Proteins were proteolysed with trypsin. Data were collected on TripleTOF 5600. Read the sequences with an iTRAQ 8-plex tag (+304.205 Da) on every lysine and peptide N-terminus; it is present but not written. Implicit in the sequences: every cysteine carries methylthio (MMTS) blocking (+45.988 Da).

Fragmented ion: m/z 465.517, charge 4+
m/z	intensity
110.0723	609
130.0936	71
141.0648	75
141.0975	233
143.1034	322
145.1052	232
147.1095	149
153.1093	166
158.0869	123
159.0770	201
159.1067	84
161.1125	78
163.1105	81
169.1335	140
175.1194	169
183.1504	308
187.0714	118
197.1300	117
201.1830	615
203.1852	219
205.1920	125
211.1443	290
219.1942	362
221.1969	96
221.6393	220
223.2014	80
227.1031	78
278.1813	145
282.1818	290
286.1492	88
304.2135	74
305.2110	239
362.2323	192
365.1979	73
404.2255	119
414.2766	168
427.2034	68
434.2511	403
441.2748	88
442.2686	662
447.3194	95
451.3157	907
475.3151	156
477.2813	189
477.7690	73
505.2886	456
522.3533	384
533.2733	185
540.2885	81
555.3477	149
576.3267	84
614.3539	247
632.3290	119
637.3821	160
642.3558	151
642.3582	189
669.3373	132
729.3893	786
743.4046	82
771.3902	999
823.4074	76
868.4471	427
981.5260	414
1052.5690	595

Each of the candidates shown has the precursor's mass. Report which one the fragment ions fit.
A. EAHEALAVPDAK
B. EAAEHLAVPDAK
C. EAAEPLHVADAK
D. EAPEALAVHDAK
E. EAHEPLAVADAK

E, i.e. EAHEPLAVADAK. b and y ions matched to peaks: 7 for A, 7 for B, 8 for C, 5 for D and 11 for E.

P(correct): 0.99
Annotation:
- imm(H), 110.0723
- internal PLA, 282.1818
- cleaved tag, 305.2110
- b1, 434.2511
- y1, 451.3157
- b2, 505.2886
- y2, 522.3533
- b8²⁺, 576.3267
- a3, 614.3539
- y3, 637.3821
- b3, 642.3558
- b4, 771.3902
- b5, 868.4471
- b6, 981.5260
- b7, 1052.5690